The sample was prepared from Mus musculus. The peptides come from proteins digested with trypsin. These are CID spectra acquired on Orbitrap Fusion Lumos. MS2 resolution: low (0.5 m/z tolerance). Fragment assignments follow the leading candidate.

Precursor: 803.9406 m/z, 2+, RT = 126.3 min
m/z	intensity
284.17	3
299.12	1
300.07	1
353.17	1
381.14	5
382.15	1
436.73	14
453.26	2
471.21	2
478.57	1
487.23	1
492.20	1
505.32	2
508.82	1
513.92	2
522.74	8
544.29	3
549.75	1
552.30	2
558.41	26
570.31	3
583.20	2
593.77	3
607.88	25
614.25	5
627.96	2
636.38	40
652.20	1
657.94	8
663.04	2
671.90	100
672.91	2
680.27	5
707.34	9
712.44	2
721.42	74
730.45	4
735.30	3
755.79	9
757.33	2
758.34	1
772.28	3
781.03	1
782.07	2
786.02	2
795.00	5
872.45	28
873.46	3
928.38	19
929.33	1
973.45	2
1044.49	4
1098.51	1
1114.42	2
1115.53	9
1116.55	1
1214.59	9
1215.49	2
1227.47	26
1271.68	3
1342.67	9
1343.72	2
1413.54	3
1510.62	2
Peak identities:
| m/z | ion |
|---|---|
| 492.20 | y5 |
| 735.30 | y8 |
| 544.29 | b3 |
| 757.33 | b6 |
| 872.45 | b7 |
| 436.73 | b7++ |
| 973.45 | b8 |
| 1044.49 | b9 |
| 522.74 | b9++ |
| 1115.53 | b10 |
| 558.41 | b10++ |
| 1214.59 | b11 |
| 607.88 | b11++ |
| 1271.68 | b12 |
| 636.38 | b12++ |
| 1342.67 | b13 |
| 671.90 | b13++ |
| 721.42 | b14++ |
| 795.00 | precursor-H2O++ |
| 758.34 | b6 M+1 |
| 873.46 | b7 M+1 |
| 1116.55 | b10 M+1 |
| 1215.49 | b11 M+1 |
| 1343.72 | b13 M+1 |
Possible peptides: {"(tmt)-RGTGGVDTAAVGAVF": 0.99}
Calculated monoisotopic mass: 1605.8678 Da | Bonds covered: 10 of 14 | Taxon: Mus musculus | Precursor neutral mass: 1605.867 Da | Specificity: one end was not made by the enzyme | Order taken from the database: R1-T3, G4-V6